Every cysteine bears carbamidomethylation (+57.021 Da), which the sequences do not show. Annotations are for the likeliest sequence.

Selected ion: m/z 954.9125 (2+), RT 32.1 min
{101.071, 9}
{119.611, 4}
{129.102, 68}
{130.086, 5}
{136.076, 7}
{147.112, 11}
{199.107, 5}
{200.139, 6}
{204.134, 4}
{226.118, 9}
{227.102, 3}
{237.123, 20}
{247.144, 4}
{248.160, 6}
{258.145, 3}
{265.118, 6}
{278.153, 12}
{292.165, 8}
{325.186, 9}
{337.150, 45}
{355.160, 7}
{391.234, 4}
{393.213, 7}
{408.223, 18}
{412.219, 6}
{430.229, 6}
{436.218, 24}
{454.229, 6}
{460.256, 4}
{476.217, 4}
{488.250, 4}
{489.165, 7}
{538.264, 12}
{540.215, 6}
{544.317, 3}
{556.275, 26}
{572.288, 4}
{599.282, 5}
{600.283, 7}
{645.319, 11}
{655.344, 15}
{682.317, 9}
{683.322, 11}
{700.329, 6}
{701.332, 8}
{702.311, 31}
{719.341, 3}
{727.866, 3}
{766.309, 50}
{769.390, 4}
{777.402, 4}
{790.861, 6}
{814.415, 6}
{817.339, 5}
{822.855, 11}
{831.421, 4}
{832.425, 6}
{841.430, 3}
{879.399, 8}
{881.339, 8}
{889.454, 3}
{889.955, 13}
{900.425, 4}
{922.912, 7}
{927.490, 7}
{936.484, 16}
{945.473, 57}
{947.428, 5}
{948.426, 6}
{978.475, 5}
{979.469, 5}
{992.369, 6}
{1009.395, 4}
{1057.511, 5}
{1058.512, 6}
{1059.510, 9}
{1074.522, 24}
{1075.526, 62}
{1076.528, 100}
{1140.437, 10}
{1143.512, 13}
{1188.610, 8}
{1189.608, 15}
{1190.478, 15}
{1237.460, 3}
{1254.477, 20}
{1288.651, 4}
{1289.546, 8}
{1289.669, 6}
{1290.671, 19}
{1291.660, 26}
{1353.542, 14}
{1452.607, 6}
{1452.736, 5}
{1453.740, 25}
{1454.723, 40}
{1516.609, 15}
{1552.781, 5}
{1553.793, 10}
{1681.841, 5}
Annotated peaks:
147.112 y1+
278.153 y2+
540.215 y4+
766.309 y6+
881.339 y7+
1009.395 y8+
1140.437 y9+
1254.477 y10+
1353.542 y11+
1516.609 y12+
822.855 y13++
265.118 b2+
393.213 b3+
556.275 b4+
655.344 b5+
769.390 b6+
900.425 b7+
1143.512 b9+
129.102 y1-H2O+
130.086 y1-NH3+
476.217 y4-CH4SO+
702.311 y6-CH4SO+
817.339 y7-CH4SO+
992.369 y8-NH3+
1190.478 y10-CH4SO+
1237.460 y10-NH3+
1289.546 y11-CH4SO+
1452.607 y12-CH4SO+
790.861 y13-CH4SO++
538.264 b4-H2O+
237.123 a2+
922.912 precursor-CH4SO++
391.234 int. KYV
489.165 int. DPEM(+15.99)
101.071 immonium Q
136.076 immonium Y
Assignment: TYKYVNMQDPEM(+15.99)DMK (0.95)
Modified residues: oxidation on M12
Calculated monoisotopic mass: 1907.8104 Da
Precursor error: +0.0 ppm
Bond coverage: 11 of 14
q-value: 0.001
Protein's organism: Homo sapiens
Specificity: one end was not made by the enzyme
Residues the ladder does not order: T1-Y2, P10-E11, M12-D13

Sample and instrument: Taxon: Homo sapiens. Conditions of this sample: material: right atrium biopsy; clinical group: mitral valve regurgitation; fraction: 4. The protease here was trypsin. MS/MS on Q Exactive, fragmentation by HCD.